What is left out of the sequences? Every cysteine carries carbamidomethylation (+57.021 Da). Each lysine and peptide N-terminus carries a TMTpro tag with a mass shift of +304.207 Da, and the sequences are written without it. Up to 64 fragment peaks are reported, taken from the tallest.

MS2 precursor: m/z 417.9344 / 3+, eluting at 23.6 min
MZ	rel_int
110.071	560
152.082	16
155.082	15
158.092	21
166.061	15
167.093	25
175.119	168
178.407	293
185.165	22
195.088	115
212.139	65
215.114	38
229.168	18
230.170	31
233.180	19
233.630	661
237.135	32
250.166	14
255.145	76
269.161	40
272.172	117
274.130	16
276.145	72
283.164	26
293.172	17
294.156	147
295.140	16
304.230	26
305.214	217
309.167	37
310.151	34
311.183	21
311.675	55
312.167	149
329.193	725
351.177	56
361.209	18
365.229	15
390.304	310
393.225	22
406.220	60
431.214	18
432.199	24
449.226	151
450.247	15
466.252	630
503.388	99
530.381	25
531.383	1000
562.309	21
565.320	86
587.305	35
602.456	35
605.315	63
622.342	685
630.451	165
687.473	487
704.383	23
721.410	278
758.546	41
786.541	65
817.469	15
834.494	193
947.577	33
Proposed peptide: LLVGVHGPR
Chance of being right: 99%
Modified residues: only the fixed ones; Formula: C51[13C]7H99N15[15N]2O13; Theoretical neutral mass: 1250.7784 Da; Precursor mass error: +2.4 ppm; Matched intensity: 88%; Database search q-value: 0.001; From protein: Filamin-A (FLNA, P21333); Residues: 2590-2598; Observed mass: 1250.781 Da; Order taken from the database: none
Labelled peaks: y1 +R (175.119), y2 +P (272.172), y3 +G (329.193), y4 +H (466.252), y4++ (233.630), y5 +V (565.320), y5++ (283.164), y6 +G (622.342), y6++ (311.675), y7 +V (721.410), y7++ (361.209), y8 +L (834.494), b2 +LL (531.383), b3 +V (630.451), b4 +G (687.473), b5 +V (786.541), y1-NH3 (158.092), y2-NH3 (255.145), y3-H2O (311.183), y3-NH3 (312.167), y4-NH3 (449.226), y6-NH3 (605.315), y7-NH3 (704.383), y8-NH3 (817.469), a1 (390.304), a2 (503.388), a3 (602.456), a5 (758.546), internal GP (155.082), internal HG-CO (167.093), internal HG (195.088), internal VH (237.135), internal GVH (294.156), internal GVHG (351.177), internal VGVH (393.225), immonium H (110.071), tag ion (305.214)

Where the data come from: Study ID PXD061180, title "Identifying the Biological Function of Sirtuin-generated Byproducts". The sample under study is from Homo sapiens. Sample details: strain: HCT116; material: cell lysate; extract: soluble fraction after 48-58 °C heat gradient; multiplexed treatments: water control, O-acetyl-ADP-ribose, ADP-ribose, nicotinamide, NAD, AMP (1 mM each). The peptides result from digestion with trypsin. Acquisition: HCD on Orbitrap Fusion Lumos.